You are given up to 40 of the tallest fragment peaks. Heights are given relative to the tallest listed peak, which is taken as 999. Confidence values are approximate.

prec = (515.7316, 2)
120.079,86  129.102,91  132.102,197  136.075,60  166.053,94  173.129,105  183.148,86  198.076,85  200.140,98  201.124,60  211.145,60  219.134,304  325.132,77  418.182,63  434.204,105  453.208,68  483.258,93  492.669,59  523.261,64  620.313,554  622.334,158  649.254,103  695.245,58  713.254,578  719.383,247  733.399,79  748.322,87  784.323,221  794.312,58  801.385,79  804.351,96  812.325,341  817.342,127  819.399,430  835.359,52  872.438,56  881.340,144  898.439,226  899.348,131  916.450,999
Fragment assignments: 132.102 y(1) +L, 219.134 y(2) +S, 713.254 b(6), 812.325 b(7) +V, 899.348 b(8) +S, 201.124 y(2)-18, 649.254 b(6)-64, 695.245 b(6)-18, 748.322 b(7)-64, 794.312 b(7)-18, 835.359 b(8)-64, 881.340 b(8)-18, 453.208 internal HTDV
Top hit: M(ox)PDHTDVSL [0.90]
Mods: oxidation on M1
Chemical formula: C42H67N11O17S
Explained intensity: 33%
Bond coverage: 3 of 8
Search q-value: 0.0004
Protein: AMSH-like protease (STAMBPL1, Q96FJ0)
Organism: Homo sapiens
Order not fixed by the main ion series: M1-D6

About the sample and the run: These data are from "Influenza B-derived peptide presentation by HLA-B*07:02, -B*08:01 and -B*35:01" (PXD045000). Sample organism: Homo sapiens. Conditions of this sample: strain: C1R.B*35:01; material: B-lymphoblastoid cells; genotype: transfected with HLA-B*35:01; treatment: uninfected; extract: HLA class I peptides immunopurified with W6/32 antibody; fraction: pool 5. Protease digestion: not performed. Spectra from Q Exactive.